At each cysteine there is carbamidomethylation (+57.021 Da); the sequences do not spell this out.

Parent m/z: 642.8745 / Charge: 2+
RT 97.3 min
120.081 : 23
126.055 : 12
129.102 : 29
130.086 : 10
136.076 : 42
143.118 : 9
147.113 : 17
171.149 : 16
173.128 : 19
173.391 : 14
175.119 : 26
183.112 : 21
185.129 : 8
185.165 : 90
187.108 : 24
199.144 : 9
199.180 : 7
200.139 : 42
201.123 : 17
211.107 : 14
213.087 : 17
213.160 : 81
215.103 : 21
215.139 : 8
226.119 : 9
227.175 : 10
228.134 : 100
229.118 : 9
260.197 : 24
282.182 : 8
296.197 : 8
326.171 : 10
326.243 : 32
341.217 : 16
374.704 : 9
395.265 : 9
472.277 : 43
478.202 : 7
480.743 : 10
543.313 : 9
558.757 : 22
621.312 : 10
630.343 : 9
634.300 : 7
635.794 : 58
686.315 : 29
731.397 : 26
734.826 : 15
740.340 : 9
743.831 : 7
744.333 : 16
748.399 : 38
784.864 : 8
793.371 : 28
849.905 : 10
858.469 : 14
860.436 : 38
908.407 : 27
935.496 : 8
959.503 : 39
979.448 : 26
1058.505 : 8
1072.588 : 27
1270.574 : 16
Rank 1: VLLVETSAPDIK - very high
Modified residues: none; Calculated mass: 1283.7337 Da; Precursor error: +0.6 ppm; Intensity explained: 35%; Bond coverage: 9 of 11; Measured neutral mass: 1283.734 Da; Order not shown by the fragments: V1-L2, P9-D10
Fragment ions: {"y1": 147.11, "y2": 260.20, "y4": 472.28, "y5": 543.31, "y6": 630.34, "y7": 731.40, "y8": 860.44, "y9": 959.50, "y10": 1072.59, "b2": 213.16, "b3": 326.24, "y1-H2O": 129.10, "y1-NH3": 130.09, "a2": 185.17, "PDI internal": 326.17}

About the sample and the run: Sample details: organism: human gut microbiota; material: fecal microbes (stool). The proteins underwent trypsin digestion. Fragmentation was carried out by HCD, with Orbitrap Fusion as the instrument.